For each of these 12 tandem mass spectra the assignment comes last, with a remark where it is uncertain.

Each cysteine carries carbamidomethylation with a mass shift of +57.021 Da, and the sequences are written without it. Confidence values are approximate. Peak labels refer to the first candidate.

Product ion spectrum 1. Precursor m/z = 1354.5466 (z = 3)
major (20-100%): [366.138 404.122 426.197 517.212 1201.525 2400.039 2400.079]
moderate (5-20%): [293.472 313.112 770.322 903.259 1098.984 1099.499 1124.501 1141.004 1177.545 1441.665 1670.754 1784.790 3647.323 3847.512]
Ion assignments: none
First choice: none found

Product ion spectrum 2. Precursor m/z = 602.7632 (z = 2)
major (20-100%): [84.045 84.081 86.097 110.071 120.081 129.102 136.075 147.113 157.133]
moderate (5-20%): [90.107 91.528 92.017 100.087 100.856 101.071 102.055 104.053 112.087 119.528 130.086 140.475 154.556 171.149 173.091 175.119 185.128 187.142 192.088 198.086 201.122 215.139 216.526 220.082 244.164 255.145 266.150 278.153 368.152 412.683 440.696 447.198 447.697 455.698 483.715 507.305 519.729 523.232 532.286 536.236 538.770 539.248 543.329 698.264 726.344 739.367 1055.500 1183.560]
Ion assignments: none
First choice: no peptide assigned

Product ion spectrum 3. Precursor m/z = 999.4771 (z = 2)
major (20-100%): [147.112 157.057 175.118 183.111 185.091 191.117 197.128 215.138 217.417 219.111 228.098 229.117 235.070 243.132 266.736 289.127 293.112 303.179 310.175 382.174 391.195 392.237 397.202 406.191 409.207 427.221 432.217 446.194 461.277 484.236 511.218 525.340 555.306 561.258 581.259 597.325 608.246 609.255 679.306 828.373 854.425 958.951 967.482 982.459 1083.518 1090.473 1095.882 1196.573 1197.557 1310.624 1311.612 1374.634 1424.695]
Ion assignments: none
First choice: none found

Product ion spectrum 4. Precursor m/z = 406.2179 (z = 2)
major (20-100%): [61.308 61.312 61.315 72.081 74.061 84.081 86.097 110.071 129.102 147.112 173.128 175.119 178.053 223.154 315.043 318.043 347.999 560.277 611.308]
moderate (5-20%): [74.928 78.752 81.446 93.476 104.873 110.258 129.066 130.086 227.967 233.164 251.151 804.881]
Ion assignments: none
First choice: no confident match

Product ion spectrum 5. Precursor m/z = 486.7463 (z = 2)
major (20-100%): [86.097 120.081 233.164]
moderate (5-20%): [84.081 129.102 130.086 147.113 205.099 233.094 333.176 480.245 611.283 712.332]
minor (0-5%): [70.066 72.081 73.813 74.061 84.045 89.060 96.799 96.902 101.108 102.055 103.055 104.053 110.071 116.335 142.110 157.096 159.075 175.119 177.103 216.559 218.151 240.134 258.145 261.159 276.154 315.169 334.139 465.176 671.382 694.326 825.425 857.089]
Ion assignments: none
First choice: none found

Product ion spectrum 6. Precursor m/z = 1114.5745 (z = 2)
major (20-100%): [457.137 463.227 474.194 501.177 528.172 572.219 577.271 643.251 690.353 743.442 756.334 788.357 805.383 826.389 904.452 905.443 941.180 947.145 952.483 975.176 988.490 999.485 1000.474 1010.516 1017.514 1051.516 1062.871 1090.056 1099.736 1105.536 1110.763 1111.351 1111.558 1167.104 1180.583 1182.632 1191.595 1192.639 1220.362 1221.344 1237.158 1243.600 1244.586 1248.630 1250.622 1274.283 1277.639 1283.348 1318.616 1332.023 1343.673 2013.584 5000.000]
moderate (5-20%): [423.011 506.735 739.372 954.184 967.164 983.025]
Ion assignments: none
First choice: no peptide assigned

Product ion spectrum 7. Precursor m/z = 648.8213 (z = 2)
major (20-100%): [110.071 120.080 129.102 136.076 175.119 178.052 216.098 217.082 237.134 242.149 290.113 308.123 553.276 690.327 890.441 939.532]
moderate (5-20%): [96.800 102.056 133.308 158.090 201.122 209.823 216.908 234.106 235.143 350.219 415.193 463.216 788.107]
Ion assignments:
Y immonium 136.076
y(8) 890.441
H immonium 110.071
y(6) 690.327
b(3)-H2O 290.113
y(1) 175.119
y(5) 553.276
F immonium 120.080
b(3) 308.123
y(1)-NH3 158.090
internal SI 201.122
First choice: GSYVSIHSSGFR
Confidence in the match: probable, 90%
Calculated mass: 1295.6258 Da
Error: +1.7 ppm
Bonds covered: 5 of 11
Stretches of unproven order: G1-Y3, S5-I6, S8-F11

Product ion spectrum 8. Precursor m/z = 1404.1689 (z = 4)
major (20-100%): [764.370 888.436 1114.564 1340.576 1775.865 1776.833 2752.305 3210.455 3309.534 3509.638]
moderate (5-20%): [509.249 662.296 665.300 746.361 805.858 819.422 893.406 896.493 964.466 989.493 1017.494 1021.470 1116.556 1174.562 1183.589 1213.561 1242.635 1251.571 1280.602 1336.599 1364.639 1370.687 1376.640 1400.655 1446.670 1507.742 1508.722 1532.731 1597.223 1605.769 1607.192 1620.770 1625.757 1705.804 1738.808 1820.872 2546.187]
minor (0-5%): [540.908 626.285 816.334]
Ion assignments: none
First choice: not identified

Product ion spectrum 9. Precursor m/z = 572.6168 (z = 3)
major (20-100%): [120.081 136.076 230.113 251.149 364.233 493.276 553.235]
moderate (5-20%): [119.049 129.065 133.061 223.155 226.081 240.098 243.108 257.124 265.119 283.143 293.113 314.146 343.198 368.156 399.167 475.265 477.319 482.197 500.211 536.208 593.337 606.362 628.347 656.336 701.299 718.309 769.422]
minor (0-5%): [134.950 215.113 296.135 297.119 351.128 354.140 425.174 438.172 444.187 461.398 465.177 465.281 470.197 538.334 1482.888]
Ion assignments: none
First choice: unidentified

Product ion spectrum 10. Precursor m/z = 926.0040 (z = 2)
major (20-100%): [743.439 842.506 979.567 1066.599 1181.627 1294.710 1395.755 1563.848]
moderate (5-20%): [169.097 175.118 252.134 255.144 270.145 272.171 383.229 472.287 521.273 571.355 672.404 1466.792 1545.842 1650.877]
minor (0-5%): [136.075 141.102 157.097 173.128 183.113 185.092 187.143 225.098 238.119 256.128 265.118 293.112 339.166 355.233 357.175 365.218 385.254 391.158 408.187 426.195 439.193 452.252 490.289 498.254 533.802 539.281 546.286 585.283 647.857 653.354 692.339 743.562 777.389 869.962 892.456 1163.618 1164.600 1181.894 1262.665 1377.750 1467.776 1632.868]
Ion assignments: none
First choice: unknown

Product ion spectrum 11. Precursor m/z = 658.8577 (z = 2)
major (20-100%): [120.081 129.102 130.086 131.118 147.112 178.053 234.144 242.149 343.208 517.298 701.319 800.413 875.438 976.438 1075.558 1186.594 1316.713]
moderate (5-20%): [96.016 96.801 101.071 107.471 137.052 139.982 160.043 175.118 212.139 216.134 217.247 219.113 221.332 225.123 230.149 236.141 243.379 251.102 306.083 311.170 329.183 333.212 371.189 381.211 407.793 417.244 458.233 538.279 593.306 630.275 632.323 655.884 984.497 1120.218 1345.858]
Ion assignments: none
First choice: unknown

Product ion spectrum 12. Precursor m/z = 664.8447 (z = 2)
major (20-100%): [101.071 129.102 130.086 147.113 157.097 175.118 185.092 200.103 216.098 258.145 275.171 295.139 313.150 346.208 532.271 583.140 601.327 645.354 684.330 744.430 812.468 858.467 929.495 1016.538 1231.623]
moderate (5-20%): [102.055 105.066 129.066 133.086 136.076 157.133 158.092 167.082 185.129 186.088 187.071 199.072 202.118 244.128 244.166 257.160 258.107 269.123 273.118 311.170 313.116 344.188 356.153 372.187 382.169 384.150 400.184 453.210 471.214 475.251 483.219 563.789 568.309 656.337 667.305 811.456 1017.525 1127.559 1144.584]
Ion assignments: none
First choice: unknown

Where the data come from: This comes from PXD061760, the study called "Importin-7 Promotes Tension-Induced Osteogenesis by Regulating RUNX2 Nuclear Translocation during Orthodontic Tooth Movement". The sample comes from Rattus norvegicus. The protease used was trypsin. The peptides were measured on Q Exactive. Fragment m/z values are singly charged equivalents where a charge could be assigned, and as recorded otherwise.